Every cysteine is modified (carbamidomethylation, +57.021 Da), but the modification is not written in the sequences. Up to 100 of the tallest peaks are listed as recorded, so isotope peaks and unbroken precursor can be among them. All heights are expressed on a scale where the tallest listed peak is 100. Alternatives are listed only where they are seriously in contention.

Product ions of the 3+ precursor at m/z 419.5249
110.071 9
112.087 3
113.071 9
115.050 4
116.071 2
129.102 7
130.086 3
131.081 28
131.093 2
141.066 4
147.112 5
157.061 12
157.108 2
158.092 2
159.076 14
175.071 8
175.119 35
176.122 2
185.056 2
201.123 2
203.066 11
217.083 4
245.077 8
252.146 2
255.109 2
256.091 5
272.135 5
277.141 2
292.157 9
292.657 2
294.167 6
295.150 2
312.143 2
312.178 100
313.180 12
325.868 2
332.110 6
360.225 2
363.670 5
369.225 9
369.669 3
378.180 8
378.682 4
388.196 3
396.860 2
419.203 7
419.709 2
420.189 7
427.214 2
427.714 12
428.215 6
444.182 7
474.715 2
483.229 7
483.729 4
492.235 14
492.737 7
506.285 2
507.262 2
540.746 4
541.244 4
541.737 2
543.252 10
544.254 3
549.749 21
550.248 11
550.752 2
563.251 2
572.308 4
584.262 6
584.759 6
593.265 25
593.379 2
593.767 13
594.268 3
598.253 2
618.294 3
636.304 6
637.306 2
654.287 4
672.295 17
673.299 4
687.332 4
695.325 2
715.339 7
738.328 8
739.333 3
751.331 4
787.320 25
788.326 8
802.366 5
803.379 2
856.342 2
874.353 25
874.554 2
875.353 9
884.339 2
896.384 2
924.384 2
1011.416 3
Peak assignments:
175.12  y1
312.18  y2
292.16  y4²⁺
378.18  y6²⁺
427.71  y7²⁺
492.24  y8²⁺
549.75  y9²⁺
593.27  y10²⁺
159.08  b2
157.11  y1-H2O
158.09  y1-NH3
294.17  y2-H2O
295.15  y2-NH3
738.33  y6-NH3
369.67  y6-NH3²⁺
483.23  y8-H2O²⁺
540.75  y9-H2O²⁺
584.26  y10-H2O²⁺
141.07  b2-H2O
256.09  b3-H2O
131.08  a2
217.08  internal DE-CO
245.08  internal DE
272.14  internal DR
444.18  internal GDRD
110.07  imm H
112.09  imm R-NH3
176.12  y1 iso1
292.66  y4²⁺ iso1
313.18  y2 iso1
378.68  y6²⁺ iso1
428.22  y7²⁺ iso1
483.73  y8-H2O²⁺ iso1
492.74  y8²⁺ iso1
541.24  y9-H2O²⁺ iso1
550.25  y9²⁺ iso1
550.75  y9²⁺ iso2
584.76  y10-H2O²⁺ iso1
593.77  y10²⁺ iso1
594.27  y10²⁺ iso2
739.33  y6-NH3 iso1
Proposed peptides:
- ASDEVGDRDHR	very high
Elemental formula: C48H77N19O21 | Calculated monoisotopic mass: 1255.5541 Da | Error: -1.0 ppm | Intensity explained: 59% | Protein: Alpha-taxilin (Txlna, Q6PAM1) | Residues: 147-157 | Species: Mus musculus
Probably mixed in: SDEM[Oxidation]NVK [z=2] - y1 147.11, b2 203.07, b3 332.11, y3 360.23, y4 507.26, y5 636.30, y6 751.33

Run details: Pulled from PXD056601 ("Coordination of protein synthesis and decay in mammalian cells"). Biological source: Mus musculus. Proteolytic enzyme: trypsin. The spectra come from Orbitrap Exploris 480, and fragmentation was by HCD.